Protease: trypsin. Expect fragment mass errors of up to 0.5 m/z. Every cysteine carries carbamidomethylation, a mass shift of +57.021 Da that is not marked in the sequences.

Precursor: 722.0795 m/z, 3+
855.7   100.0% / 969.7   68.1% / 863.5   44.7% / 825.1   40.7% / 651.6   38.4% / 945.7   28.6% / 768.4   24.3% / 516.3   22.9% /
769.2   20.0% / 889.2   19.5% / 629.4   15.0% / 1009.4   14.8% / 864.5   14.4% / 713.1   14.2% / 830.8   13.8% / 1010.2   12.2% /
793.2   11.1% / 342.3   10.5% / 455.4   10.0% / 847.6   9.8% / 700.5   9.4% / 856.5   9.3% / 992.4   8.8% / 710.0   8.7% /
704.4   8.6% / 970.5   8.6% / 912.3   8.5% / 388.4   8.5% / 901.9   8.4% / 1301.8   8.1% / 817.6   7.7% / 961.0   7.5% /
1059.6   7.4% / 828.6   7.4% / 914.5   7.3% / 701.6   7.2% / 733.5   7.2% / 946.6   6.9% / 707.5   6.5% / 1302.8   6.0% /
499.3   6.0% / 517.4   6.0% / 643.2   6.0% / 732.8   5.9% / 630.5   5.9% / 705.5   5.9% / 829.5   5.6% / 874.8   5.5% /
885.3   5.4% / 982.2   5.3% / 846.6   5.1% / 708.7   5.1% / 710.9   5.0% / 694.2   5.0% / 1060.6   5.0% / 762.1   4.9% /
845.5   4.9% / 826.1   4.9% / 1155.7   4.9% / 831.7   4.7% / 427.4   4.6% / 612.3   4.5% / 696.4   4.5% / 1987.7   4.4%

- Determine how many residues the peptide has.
  Length: 19 residues.

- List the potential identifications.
  IIDLPDPVPVLEYALQIQK
Reliability: very high

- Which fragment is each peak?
  b(3) = 342.3; y(3) = 388.4; a(4) = 427.4; b(4) = 455.4; y(4)-NH3 = 499.3; y(4) = 516.3; y(4) 13C = 517.4; y(5)-NH3 = 612.3; y(5) = 629.4; y(5) 13C = 630.5; y(11)^2+ or b(12)^2+ = 651.6; y(6) = 700.5; b(13)^2+ = 732.8; b(14)^2+ = 768.4; b(15)^2+ = 825.1; y(15)^2+ = 855.7; y(7) or b(8) = 863.5; b(16)^2+ = 889.2; y(16)^2+ = 912.3; b(17)^2+ = 945.7; y(17)^2+ = 969.7; y(8) = 992.4; b(18)^2+ = 1009.4; b(10) = 1059.6; b(10) 13C = 1060.6; y(11) or b(12) = 1301.8

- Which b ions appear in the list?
  b3, b4, b10, b13, b14, b15, b16, b17 and b18.

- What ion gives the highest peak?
  The signal at m/z 855.7 corresponds to y(15)^2+, namely the last 15 residues (PDPVPVLEYALQIQK), charge 2+.